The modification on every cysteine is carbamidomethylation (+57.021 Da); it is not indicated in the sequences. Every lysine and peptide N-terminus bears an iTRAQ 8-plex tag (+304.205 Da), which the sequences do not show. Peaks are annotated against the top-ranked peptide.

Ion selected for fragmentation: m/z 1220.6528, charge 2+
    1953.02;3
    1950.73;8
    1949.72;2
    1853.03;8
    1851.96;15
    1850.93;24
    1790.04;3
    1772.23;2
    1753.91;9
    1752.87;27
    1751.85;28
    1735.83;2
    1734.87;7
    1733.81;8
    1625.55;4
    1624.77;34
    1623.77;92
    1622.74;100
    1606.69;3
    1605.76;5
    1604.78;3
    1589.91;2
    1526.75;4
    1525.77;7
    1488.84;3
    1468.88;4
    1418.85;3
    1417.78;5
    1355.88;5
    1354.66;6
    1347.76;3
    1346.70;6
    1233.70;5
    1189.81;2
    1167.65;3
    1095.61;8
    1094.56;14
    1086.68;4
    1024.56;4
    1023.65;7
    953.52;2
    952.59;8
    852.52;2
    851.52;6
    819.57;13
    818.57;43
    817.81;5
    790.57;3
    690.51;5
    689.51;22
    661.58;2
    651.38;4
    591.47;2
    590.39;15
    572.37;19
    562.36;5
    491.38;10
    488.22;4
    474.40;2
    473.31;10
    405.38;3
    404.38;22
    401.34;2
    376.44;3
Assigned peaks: 401.34 = y(3) +PER | 488.22 = y(4) +S | 651.38 = y(5) +Y | 851.52 = y(7) +SL | 952.59 = y(8) +T | 1023.65 = y(9) +A | 1094.56 = y(10) +A | 1354.66 = y(12) +FI | 1468.88 = y(13) +N | 1525.77 = y(14) +G | 1622.74 = y(15) +P | 1751.85 = y(16) +E | 1850.93 = y(17) +V | 404.38 = b(1) +V | 491.38 = b(2) +S | 590.39 = b(3) +V | 689.51 = b(4) +V | 818.57 = b(5) +E | 1086.68 = b(8) +PGN | 1233.70 = b(9) +F | 1346.70 = b(10) +I | 1417.78 = b(11) +A | 1488.84 = b(12) +A | 1589.91 = b(13) +T | 1790.04 = b(15) +SL | 1953.02 = b(16) +Y | 1604.78 = y(15)-H2O | 1605.76 = y(15)-NH3 | 1733.81 = y(16)-H2O | 473.31 = b(2)-H2O | 572.37 = b(3)-H2O | 376.44 = a(1) | 562.36 = a(3) | 661.58 = a(4) | 790.57 = a(5) | 405.38 = b(1) iso1 | 474.40 = b(2)-H2O iso1 | 591.47 = b(3) iso1 | 690.51 = b(4) iso1 | 819.57 = b(5) iso1 | 852.52 = y(7) iso1 | 953.52 = y(8) iso1 | 1024.56 = y(9) iso1 | 1095.61 = y(10) iso1 | 1347.76 = b(10) iso1 | 1418.85 = b(11) iso1 | 1526.75 = y(14) iso1 | 1606.69 = y(15)-NH3 iso1 | 1623.77 = y(15) iso1 | 1752.87 = y(16) iso1 | 1851.96 = y(17) iso1
Top candidate: VSVVEPGNFIAATSLYSPER
Probability: 99%
PTMs: only the fixed ones
Elemental formula: C103[13C]7H174N27[15N]O34
Monoisotopic mass: 2439.2952 Da
Mass error: -1.7 ppm
Share of listed intensity explained: 87%
Backbone bonds with an ion: 16 of 19
Protein match: D-beta-hydroxybutyrate dehydrogenase, mitochondrial (Bdh1, P29147)

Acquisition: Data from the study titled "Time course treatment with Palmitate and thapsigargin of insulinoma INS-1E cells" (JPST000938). Organism(s): Rattus rattus. The peptides result from digestion with trypsin. Fragment spectra were generated by CID and measured on LTQ Orbitrap Velos. Fragment m/z values are accurate only to about 0.5.